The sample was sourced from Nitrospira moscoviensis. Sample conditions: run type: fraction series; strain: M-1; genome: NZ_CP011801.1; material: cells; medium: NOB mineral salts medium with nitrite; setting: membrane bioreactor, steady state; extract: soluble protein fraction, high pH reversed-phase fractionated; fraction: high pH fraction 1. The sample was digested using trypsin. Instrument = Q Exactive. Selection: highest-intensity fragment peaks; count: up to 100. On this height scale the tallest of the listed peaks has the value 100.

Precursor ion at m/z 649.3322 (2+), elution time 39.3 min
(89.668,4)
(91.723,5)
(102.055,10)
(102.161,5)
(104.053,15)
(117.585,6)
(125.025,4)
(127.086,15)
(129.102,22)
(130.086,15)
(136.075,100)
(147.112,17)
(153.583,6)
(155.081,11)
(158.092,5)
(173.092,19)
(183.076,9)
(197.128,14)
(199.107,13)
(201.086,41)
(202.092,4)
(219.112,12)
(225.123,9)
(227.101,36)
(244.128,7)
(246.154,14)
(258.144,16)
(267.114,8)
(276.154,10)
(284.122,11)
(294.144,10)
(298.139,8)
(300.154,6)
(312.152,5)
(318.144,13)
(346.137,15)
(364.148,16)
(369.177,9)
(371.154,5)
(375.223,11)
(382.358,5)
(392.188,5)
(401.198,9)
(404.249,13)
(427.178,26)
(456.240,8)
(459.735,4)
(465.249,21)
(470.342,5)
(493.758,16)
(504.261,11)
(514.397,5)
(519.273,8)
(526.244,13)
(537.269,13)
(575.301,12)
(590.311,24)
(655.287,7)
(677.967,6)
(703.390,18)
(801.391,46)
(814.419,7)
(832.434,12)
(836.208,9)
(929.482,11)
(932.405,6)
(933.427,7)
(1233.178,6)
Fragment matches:
  147.11 y1
  276.15 y2
  404.25 y3
  519.27 y4
  590.31 y5
  703.39 y6
  832.43 y7
  929.48 y8
  465.25 y8(2+)
  493.76 y9(2+)
  537.27 y10(2+)
  225.12 b2
  312.15 b3
  369.18 b4
  129.10 y1-18
  130.09 y1-17
  258.14 y2-18
  814.42 y7-18
  456.24 y8-18(2+)
  294.14 b3-18
  197.13 a2
  284.12 int. GPE
  300.15 int. LAD
  371.15 int. SGPE
  526.24 int. PELAD
  102.06 imm E
Top candidate: (pyro)-QLSGPELADKEK, very high
Mods: cyclisation to pyroglutamate on the N-terminus
Theoretical neutral mass: 1296.6561 Da
Mass error: -4.9 ppm
Source protein: Large ribosomal subunit protein uL29 (rpmC, A0A0K2GAK8)
Organism: Nitrospira moscoviensis
Measured neutral mass: 1296.650 Da
Apparently also in the isolation window: EAYMPEAEVEK, 2+, precursor 648.29. Ions: b2 201.09, b3 364.15, y3 375.22, y4 504.26, y5 575.30, y7 801.39